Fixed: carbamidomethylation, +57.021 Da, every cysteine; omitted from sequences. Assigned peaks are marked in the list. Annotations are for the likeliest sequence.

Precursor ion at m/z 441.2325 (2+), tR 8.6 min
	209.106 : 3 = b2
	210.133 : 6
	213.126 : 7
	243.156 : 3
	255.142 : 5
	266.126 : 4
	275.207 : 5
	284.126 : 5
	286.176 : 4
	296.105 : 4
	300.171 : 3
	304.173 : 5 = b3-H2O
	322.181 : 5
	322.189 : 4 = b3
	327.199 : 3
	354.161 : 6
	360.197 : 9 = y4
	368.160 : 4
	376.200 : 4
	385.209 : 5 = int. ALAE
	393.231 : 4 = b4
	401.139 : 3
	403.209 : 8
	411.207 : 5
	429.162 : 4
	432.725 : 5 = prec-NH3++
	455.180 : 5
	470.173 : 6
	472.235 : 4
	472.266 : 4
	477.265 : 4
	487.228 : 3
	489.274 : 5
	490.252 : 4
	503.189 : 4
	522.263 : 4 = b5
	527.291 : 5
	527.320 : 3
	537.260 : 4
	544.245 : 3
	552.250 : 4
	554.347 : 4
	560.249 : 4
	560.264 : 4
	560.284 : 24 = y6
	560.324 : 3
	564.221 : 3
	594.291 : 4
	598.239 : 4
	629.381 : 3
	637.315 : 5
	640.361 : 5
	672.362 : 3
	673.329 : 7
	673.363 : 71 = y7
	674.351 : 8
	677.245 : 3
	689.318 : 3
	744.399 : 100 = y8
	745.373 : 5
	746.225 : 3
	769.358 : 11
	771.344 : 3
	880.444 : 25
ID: HALAEAGGR (0.99)
PTMs: none
Molecular formula: C36H60N14O12
Theoretical neutral mass: 880.4515 Da
Backbone bonds with an ion: 5 of 8
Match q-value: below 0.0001
Protein: histidine kinase (narX, A0A0H3CCY4)
Location: 166-174
Precursor neutral mass: 880.450 Da

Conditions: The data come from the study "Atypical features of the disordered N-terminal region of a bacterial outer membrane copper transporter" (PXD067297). organism=Caulobacter vibrioides NA1000. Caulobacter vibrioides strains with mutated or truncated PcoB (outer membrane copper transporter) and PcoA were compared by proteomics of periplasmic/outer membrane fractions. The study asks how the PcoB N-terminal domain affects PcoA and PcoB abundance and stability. Recorded for this sample: strain: NA1000; medium: PYE. For digestion, trypsin was used. Data were collected on timsTOF Pro.